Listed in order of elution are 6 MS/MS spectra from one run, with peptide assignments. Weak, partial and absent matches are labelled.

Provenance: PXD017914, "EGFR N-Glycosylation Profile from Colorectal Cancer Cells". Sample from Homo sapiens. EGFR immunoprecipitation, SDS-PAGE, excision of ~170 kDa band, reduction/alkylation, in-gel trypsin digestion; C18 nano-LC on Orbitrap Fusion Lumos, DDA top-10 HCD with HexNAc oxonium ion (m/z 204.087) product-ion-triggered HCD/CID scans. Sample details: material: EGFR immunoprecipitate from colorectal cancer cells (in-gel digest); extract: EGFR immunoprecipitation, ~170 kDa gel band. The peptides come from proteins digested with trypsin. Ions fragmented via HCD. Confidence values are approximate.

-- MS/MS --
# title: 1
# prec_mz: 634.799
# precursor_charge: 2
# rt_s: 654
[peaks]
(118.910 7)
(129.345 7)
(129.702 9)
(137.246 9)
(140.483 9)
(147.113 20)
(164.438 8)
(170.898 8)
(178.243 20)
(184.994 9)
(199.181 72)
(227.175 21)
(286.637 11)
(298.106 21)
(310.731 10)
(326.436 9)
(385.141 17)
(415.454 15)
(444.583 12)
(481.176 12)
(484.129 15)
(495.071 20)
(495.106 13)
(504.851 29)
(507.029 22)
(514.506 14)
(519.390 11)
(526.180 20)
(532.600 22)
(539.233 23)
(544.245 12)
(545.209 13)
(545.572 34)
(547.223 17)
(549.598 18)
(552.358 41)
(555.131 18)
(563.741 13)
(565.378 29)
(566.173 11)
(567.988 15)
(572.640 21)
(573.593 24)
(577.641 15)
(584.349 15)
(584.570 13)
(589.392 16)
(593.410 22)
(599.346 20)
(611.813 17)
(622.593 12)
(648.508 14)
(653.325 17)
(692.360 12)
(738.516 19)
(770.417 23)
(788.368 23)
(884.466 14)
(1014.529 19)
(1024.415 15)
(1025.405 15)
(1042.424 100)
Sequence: IISNRGENSC[+47.9847]K (prob. 85%)
Mods: trioxidation on C10; Calculated mass: 1267.5827 Da; Taxon: Homo sapiens; Precursor neutral mass: 1267.583 Da; Order taken from the database: S3-R5, G6-E7
Fragment ions: y1 = 147.113, a2 = 199.181, b2 = 227.175, y2 = 298.106, y3 = 385.141, y4-H2O = 481.176, b5 = 584.349, b7 = 770.417, b8 = 884.466, y9-H2O = 1024.415, y9-NH3 = 1025.405, y9 = 1042.424

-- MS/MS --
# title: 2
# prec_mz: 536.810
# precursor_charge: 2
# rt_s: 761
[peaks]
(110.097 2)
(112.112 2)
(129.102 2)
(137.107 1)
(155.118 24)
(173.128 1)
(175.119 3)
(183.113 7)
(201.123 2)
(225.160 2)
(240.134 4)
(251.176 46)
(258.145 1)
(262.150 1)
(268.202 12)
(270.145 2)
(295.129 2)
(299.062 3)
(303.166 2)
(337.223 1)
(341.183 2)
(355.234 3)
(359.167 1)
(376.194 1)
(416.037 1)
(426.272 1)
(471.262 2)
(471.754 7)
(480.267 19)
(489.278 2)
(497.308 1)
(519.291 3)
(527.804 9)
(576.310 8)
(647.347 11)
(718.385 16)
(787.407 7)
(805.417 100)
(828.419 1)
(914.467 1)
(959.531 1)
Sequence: unassigned
Precursor neutral mass: 1071.605 Da

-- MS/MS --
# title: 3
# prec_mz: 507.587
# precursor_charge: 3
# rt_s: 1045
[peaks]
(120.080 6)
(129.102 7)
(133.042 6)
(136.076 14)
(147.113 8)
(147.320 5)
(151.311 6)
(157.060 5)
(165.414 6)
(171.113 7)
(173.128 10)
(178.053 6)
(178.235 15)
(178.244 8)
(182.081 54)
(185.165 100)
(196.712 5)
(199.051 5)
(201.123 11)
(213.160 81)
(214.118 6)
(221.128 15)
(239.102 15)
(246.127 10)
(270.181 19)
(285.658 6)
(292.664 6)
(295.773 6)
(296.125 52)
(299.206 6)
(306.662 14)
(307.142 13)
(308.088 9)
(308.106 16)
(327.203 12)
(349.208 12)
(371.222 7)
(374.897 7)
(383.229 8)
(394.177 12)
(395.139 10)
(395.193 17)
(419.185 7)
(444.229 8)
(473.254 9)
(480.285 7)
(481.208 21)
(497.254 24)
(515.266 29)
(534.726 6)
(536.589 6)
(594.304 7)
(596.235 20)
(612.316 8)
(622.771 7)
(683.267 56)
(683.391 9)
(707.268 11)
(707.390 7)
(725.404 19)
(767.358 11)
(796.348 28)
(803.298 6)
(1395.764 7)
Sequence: [+42.0106]-C[+57.0215]LKAPILSDSSC[+57.0215]K (prob. 85%)
Mods: acetylation on the N-terminus, carbamidomethylation on C1 and carbamidomethylation on C12; Calculated mass: 1519.7375 Da; Taxon: Bos taurus; Precursor neutral mass: 1519.739 Da; Order taken from the database: C1-K3
Fragment ions: y1-H2O = 129.102, C(cam) immonium = 133.042, y1 = 147.113, b5^2 = 306.662, y2 = 307.142, y3 = 394.177, b3 = 444.229, y4 = 481.208, b4-H2O = 497.254, b4 = 515.266, b5-H2O = 594.304, y5 = 596.235, b5 = 612.316, y6 = 683.267, b6-H2O = 707.390, b6 = 725.404, y7 = 796.348

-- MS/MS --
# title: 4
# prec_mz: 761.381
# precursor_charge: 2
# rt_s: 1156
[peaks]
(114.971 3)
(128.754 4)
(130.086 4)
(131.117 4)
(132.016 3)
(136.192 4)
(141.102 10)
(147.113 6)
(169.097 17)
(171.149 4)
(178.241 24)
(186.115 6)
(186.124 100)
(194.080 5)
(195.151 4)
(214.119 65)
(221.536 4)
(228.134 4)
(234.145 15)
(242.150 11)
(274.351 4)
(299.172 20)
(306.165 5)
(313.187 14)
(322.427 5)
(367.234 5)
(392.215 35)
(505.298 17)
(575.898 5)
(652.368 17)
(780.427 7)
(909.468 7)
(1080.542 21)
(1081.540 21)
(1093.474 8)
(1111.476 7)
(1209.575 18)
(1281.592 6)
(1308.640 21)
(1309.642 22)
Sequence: NVVEGNEQFISASK (prob. 99%)
Mods: none; Calculated mass: 1520.7471 Da; Taxon: Bos taurus; Precursor neutral mass: 1520.747 Da; Order taken from the database: N1-V2, G5-N6, S11-A12
Fragment ions: y1-NH3 = 130.086, y1 = 147.113, a2 = 186.124, b2 = 214.119, y2 = 234.145, b3 = 313.187, y4 = 392.215, y5 = 505.298, y6 = 652.368, y7 = 780.427, y8 = 909.468, y10 = 1080.542, y10 M+1 = 1081.540, y11 = 1209.575, y12 = 1308.640, y12 M+1 = 1309.642

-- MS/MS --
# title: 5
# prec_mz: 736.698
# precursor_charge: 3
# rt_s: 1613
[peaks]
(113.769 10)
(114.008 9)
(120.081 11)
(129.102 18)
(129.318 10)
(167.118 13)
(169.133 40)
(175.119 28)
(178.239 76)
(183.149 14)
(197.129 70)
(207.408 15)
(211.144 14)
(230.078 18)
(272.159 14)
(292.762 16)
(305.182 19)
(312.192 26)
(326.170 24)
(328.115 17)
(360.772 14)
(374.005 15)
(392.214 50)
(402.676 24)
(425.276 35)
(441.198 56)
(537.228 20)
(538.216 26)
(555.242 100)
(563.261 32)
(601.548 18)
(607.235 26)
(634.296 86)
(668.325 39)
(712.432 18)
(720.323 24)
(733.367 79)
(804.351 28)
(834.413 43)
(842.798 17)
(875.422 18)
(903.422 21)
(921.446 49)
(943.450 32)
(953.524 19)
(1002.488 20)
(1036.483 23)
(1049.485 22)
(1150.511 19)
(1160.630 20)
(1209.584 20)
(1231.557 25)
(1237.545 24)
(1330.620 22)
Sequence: TPLLSSLSATSNN[+0.9840]STVAC[+57.0215]IDR (prob. 85%); or TPLLSSLSATSN[+0.9840]NSTVAC[+57.0215]IDR (prob. 15%)
Localization is not certain.
Mods: deamidation on N13 and carbamidomethylation on C18; Calculated mass: 2207.0740 Da; Taxon: Homo sapiens; Precursor neutral mass: 2207.072 Da; Order taken from the database: T1-L3, S5-T10, N12-N13, C18-D20
Fragment ions (top candidate): y1 = 175.119, internal-LSA = 272.159, b3 = 312.192, b4 = 425.276, y4 = 563.261, y5 = 634.296, y6 = 733.367, y7 = 834.413, y8 = 921.446, b10-H2O = 953.524, y10 = 1150.511, y11 = 1237.545

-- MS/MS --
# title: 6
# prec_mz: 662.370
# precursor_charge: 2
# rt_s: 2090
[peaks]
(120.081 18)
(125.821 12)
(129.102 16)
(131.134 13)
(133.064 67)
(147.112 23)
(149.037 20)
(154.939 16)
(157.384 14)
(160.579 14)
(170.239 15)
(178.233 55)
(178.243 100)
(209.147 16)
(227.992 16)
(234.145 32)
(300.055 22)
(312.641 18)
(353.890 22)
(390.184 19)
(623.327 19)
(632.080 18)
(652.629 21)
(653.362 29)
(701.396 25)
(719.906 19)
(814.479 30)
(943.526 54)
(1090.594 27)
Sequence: [+42.0106]-FRELIIEFSK (prob. 45%)
Precursor neutral mass: 1322.725 Da
Fragment ions: F immonium = 120.081, y1-H2O = 129.102, y1 = 147.112, y2 = 234.145, precursor-H2O^2 = 653.362, b5 = 701.396, b6 = 814.479, b7 = 943.526, b8 = 1090.594